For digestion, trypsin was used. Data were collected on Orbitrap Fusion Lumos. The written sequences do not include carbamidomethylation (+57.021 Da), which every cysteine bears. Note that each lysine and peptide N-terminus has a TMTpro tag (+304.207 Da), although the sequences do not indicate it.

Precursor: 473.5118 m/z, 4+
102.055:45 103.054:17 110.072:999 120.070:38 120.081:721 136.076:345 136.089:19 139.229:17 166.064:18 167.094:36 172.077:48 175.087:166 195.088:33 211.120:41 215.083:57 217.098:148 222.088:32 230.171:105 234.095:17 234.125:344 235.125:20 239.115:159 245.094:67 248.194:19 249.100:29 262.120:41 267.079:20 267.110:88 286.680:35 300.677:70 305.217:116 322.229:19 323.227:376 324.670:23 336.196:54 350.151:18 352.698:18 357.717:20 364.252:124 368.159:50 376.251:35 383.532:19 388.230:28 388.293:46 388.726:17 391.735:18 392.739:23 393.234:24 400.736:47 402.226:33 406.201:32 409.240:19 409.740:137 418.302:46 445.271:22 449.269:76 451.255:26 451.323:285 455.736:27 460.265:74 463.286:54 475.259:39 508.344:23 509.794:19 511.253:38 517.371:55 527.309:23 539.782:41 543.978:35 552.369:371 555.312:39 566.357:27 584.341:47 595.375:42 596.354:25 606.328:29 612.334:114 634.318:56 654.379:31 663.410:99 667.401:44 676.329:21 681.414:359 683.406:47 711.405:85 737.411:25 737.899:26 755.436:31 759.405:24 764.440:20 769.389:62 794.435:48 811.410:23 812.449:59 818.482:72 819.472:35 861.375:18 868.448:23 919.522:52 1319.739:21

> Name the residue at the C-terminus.
Lysine, symbol K.

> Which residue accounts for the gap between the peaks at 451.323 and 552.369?
The gap is 101.046, which matches threonine (T), residue mass 101.048.

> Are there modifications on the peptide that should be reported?
No reportable modification.

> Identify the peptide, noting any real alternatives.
{"NFGSYVTHETK": "99%"}

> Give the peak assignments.
E immonium 102.055 | H immonium 110.072 | F immonium 120.081 | Y immonium 136.076 | int. TH-CO 211.120 | int. TH 239.115 | int. HE-H2O 249.100 | int. HE 267.110 | cleaved tag 305.217 | int. THE 368.159 | y4-H2O²⁺ 400.736 | y4²⁺ 409.740 | y5-H2O²⁺ 451.255 | y1 451.323 | y5²⁺ 460.265 | y6²⁺ 509.794 | y2 552.369 | b3-NH3 606.328 | y3-H2O 663.410 | y3 681.414 | y5 919.522

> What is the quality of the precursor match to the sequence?
A theoretical m/z of 473.5106 puts the error at +2.6 ppm.

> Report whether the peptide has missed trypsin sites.
Count: 0.

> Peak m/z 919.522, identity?
m/z 919.522 represents y5, namely the last 5 residues (THETK), charge 1+.